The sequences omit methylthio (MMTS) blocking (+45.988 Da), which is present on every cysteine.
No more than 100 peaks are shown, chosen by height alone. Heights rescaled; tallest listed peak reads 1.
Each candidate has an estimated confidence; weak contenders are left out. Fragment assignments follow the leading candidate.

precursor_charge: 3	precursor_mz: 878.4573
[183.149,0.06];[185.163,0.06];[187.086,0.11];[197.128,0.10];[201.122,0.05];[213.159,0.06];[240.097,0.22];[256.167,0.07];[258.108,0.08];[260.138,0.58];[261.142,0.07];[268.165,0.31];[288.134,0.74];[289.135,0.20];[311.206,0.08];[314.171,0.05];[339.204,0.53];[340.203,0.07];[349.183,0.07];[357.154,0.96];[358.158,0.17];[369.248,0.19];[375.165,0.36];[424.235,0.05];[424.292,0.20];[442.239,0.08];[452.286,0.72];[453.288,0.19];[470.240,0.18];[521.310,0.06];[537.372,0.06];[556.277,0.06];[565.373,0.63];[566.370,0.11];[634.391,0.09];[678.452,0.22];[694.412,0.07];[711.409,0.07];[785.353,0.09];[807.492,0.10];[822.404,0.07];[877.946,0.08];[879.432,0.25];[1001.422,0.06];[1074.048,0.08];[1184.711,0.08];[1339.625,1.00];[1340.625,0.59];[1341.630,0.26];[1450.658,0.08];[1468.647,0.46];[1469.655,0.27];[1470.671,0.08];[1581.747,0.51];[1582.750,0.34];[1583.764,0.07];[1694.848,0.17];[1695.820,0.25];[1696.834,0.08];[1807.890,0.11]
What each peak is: y4 = 442.239; y5 = 556.277; y8 = 785.353; y10 = 1001.422; y13 = 1339.625; y14 = 1468.647; y15 = 1581.747; y16 = 1694.848; y17 = 1807.890; b2 = 288.134; b3 = 375.165; y4-H2O = 424.235; y14-H2O = 1450.658; b3-H2O = 357.154; b4-H2O = 470.240; a2 = 260.138; int. PV = 197.128; int. SI = 201.122; int. AAL = 256.167; int. PVA = 268.165; int. PIQ = 339.204; int. AALI = 369.248; int. PVAAL = 452.286; int. PVAALI = 565.373; a2 isotope = 261.142; b2 isotope = 289.135; b3-H2O isotope = 358.158; int. PVAAL isotope = 453.288; int. PVAALI isotope = 566.370; y13 isotope = 1340.625; y13 2nd isotope = 1341.630; y14 isotope = 1469.655; y14 2nd isotope = 1470.671; y15 isotope = 1582.750; y15 2nd isotope = 1583.764
Peptide call: TWSIPVAALIIEPIQSEGGDNHASK
Chance of being right: 90%
Mods: none | Molecular formula: C117H185N31O38 | Cleavages seen: 11 of 24 | From protein: 4-aminobutyrate aminotransferase (UGA1, P17649) | Protein's organism: Saccharomyces cerevisiae

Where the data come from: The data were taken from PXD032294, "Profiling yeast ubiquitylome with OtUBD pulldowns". Sample: Saccharomyces cerevisiae. Conditions of this sample: material: whole cell lysate, affinity pulldown eluate; medium: YPD; time: mid-exponential phase. Proteins were proteolysed with trypsin. Source instrument: Q Exactive.